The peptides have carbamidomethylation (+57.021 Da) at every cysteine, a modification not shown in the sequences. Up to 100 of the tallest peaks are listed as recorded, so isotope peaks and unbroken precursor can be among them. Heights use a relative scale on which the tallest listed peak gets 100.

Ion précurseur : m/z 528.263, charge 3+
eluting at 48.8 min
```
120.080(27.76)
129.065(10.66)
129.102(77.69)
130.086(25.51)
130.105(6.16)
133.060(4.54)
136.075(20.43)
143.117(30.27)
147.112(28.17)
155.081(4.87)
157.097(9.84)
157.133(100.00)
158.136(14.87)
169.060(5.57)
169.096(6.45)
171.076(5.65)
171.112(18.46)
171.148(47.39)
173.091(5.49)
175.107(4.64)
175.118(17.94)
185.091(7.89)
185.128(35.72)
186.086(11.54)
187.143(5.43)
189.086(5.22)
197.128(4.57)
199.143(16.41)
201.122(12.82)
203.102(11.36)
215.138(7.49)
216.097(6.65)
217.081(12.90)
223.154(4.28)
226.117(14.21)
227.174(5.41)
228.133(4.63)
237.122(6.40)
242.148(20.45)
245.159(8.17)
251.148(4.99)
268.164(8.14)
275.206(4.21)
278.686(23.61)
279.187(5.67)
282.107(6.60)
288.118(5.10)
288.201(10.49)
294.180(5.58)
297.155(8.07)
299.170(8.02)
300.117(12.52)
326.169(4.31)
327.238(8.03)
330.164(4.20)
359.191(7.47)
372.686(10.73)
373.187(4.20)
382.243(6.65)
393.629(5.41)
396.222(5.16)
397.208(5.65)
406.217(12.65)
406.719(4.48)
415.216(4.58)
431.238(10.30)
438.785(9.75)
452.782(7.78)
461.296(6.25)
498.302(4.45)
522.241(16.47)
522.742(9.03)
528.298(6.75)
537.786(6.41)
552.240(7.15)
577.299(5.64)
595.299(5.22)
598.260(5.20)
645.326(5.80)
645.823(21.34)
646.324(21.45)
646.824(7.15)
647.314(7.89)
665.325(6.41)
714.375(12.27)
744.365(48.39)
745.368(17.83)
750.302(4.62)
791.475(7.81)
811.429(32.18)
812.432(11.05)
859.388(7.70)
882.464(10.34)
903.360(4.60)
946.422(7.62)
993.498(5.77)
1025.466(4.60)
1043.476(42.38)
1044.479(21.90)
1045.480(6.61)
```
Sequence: LAGIGQPSDPSEHFK - 99%
Monoisotopic mass: 1581.7787 Da
Matched intensity: 47%
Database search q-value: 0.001
Observed mass: 1581.767 Da
Specificity: one end was not made by the enzyme
Order not fixed by the main ion series: L1-A2, I4-Q6, S11-E12
Peak identities: imm F = 120.080, y1-H2O = 129.102, y1-NH3 = 130.086, y1-H2O isotope = 130.105, y1 = 147.112, a2 = 157.133, a2 isotope = 158.136, b2 = 185.128, internal GIG = 228.133, b3 = 242.148, internal PSD-H2O = 282.107, y2 = 294.180, internal IGQ = 299.170, internal PSD = 300.117, y6 2+ = 372.686, y6 2+ isotope = 373.187, internal IGQP = 396.222, y3 = 431.238, y9 2+ = 522.241, y9 2+ isotope = 522.742, internal PSEHF = 598.260, y5 = 647.314, y6 = 744.365, y6 isotope = 745.368, y7 = 859.388, y8 = 946.422, y9-H2O = 1025.466, y9 = 1043.476, y9 isotope = 1044.479, y9 2nd isotope = 1045.480

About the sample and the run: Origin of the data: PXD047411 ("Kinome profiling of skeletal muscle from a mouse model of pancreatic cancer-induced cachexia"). The analysed material came from Mus musculus. Recorded for this sample: strain: C57BL/6J; material: quadriceps muscle; extract: multiplexed kinase inhibitor bead enrichment. Cleaved with trypsin. Note that the data were acquired on Q Exactive HF with HCD fragmentation.